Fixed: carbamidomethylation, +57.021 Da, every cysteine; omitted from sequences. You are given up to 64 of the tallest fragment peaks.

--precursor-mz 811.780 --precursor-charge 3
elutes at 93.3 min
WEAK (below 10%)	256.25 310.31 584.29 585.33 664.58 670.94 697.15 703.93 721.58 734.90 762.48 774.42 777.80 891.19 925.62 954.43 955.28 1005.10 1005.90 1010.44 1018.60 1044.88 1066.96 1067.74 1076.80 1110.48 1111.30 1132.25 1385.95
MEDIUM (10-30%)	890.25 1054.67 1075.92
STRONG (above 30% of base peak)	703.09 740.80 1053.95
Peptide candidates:
1. LTIPTEPNLYKELAEHPNVVR | 90%
Modified residues: none; Molecular formula: C110H177N29O33; Calculated monoisotopic mass: 2432.3064 Da; Explained intensity: 73%; Bond coverage: 6 of 20; Protein: Fructose-bisphosphate aldolase class 1 (fda, A6QK93); Organism: Staphylococcus aureus
Matched peaks: 703.09 [y18+++], 1053.95 [y18++], 740.80 [y19+++], 890.25 [y15++], 1110.48 [y19++], 954.43 [y16++], 1005.10 [y17++], 310.31 [b3-H2O], 584.29 [y5]

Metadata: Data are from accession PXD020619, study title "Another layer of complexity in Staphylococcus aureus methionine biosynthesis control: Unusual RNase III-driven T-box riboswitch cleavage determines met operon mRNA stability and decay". The material is from Staphylococcus aureus subsp. aureus str. Newman. Conditions of this sample: strain: Newman; material: cells; medium: chemically defined medium without methionine; treatment: methionine addition after methionine deprivation; dose: 10 mM methionine; time: 240 min after methionine addition; method: Orbitrap Elite, label-free. Protein cleavage by trypsin. Fragmentation method: CID. Fragment m/z values are accurate only to about 0.5.